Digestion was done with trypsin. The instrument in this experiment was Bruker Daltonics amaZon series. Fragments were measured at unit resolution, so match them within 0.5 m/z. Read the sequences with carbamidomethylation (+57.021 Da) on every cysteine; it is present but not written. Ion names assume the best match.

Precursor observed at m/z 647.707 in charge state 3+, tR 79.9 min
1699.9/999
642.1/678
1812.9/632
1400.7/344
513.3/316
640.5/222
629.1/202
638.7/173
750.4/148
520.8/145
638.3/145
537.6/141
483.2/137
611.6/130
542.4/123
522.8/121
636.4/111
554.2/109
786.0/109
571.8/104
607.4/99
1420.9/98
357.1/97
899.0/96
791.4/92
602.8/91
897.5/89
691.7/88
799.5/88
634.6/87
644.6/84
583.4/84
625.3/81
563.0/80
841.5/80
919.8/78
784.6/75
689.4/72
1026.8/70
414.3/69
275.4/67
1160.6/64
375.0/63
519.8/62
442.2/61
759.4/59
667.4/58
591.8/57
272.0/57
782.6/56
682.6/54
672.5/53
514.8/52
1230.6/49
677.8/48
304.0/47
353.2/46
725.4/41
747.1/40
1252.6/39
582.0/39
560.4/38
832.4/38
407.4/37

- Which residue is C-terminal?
  Lysine [K].

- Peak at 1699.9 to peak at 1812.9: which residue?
  The step is 113.0; leucine or isoleucine (L/I) has residue mass 113.1 and matches it.

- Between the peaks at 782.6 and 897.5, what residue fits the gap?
  Subtraction gives 114.9, which matches the residue mass of aspartate (D) (115.0).

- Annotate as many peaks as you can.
  275.4 y2; 560.4 y5; 689.4 y6; 522.8 y9++; 1230.6 y11; 1400.7 y13; 750.4 y14++; 786.0 y15++; 1699.9 y16; 1812.9 y17; 442.2 b4; 782.6 b8; 897.5 b9; 513.3 b10++; 563.0 b11++; 1252.6 b12; 542.4 y5-H2O; 799.5 y7-H2O; 841.5 y16-H2O++; 353.2 b3-H2O; 682.6 b13-H2O++; 414.3 a4; 554.2 b11-H2O++ or b11-NH3++; 691.7 b13++ or y13-H2O++

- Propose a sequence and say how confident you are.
  KIEAVGLADQVQEIDGKK
Conf.: 0.99
Not ruled out: none

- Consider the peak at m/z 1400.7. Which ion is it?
  m/z 1400.7 is labelled y13, which refers to the last 13 residues (GLADQVQEIDGKK), charge 1+.

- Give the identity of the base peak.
  That's y16 at m/z 1699.9, in other words the last 16 residues (EAVGLADQVQEIDGKK), charge 1+.